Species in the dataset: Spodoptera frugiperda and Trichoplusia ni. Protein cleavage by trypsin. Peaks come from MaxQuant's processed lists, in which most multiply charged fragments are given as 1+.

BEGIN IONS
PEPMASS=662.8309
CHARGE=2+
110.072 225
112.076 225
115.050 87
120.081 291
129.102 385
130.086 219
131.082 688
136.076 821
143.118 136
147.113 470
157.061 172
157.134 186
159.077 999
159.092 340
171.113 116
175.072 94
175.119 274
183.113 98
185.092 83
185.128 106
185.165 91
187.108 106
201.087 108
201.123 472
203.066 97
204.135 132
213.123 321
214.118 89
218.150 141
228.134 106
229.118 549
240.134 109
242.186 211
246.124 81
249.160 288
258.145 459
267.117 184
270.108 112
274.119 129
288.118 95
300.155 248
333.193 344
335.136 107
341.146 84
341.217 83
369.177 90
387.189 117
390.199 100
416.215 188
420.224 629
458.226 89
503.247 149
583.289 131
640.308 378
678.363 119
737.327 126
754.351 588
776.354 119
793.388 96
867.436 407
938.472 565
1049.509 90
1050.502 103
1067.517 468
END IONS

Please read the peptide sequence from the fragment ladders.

Precursor m/z 662.8309, charge 2+, neutral mass 1323.647 Da.

y-ion ladder, read starting at the C-terminus, from H2O plus a proton (19.018):
y1 147.113: +128.095 = K
y2 333.193: +186.080 = W
y3 420.224: +87.031 = S
y4 583.289: +163.065 = Y
y5 640.308: +57.019 = G
y6 754.351: +114.043 = N
y7 867.436: +113.085 = L/I
y8 938.472: +71.036 = A
y9 1067.517: +129.045 = E
From the last y ion up to MH+: 257.14 = possibly E + K, or R + T

b ladder from the N-terminus, baseline proton = 1.007:
b2 159.077: +158.070 = possibly A + S, or G + T
b3 258.145: +99.068 = V
b4 387.189: +129.044 = E
b5 458.226: +71.037 = A

Sequence with mass gaps: [158.070 Da]VEALNGYSWK. I and L are not distinguished.

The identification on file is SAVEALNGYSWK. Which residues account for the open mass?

158.070 = SA (calculated 158.069)
The whole peptide comes to 1323.646 Da, against 1323.647 measured.

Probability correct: 0.99
Fragment annotation:
m/z 147.113: y(1)
m/z 333.193: y(2)
m/z 420.224: y(3)
m/z 583.289: y(4)
m/z 640.308: y(5)
m/z 754.351: y(6)
m/z 867.436: y(7)
m/z 938.472: y(8)
m/z 1067.517: y(9)
m/z 159.077: b(2)
m/z 258.145: b(3)
m/z 387.189: b(4)
m/z 458.226: b(5)
m/z 129.102: y(1)-H2O
m/z 130.086: y(1)-NH3
m/z 737.327: y(6)-NH3
m/z 1049.509: y(9)-H2O
m/z 240.134: b(3)-H2O
m/z 369.177: b(4)-H2O
m/z 131.082: a(2)
m/z 143.118: int AV-CO
m/z 157.134: int AL-CO
m/z 171.113: int AV
m/z 185.128: int AL
m/z 201.087: int EA
m/z 201.123: int VE-CO
m/z 228.134: int LN
m/z 229.118: int VE
m/z 246.124: int SW-CO
m/z 274.119: int SW
m/z 300.155: int AVE
m/z 335.136: int NGY
m/z 136.076: imm Y
m/z 159.092: imm W